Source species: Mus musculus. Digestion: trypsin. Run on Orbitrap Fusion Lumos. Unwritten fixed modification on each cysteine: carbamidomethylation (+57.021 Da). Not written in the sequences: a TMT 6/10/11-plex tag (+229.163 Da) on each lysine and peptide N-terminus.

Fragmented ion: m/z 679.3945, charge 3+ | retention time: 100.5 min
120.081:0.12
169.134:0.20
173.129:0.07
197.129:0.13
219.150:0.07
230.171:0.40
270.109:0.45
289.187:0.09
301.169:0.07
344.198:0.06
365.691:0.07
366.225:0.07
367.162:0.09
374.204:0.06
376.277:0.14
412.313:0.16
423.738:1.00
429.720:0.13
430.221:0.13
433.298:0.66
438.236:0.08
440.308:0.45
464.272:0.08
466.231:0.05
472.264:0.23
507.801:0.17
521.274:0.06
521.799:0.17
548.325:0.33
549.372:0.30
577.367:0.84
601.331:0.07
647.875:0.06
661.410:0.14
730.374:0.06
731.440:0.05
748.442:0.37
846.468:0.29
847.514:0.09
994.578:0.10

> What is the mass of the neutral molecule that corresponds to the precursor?
2035.162 Da. Working: subtract the proton mass 1.00728 from the m/z, then multiply by 3.

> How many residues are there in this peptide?
Peptide length = 15 residues.

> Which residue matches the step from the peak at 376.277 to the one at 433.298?
The residue matching the gap of 57.021 is glycine (G), residue mass 57.021.

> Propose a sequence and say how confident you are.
{"PLHPGDPVFVSLDGK": "99%"}

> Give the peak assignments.
imm(F) 120.081
internal-PV-CO 169.134
internal-PV 197.129
whole tag 230.171
internal-PGD 270.109
b3^2 289.187
internal-PVF 344.198
b5^2 366.225
internal-PGDP 367.162
y1 376.277
a2 412.313
b6^2 423.738
y2 433.298
b2 440.308
internal-PGDPV 466.231
b7^2 472.264
b8^2 521.799
y3 548.325
a3 549.372
b3 577.367
y4 661.410
b5 731.440
y5 748.442
b6 846.468
y6 847.514
y7 994.578

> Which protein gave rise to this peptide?
Aspartoacylase (Aspa, Q8R3P0), residues 253 to 267.

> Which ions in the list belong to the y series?
y1, y2, y3, y4, y5, y6 and y7.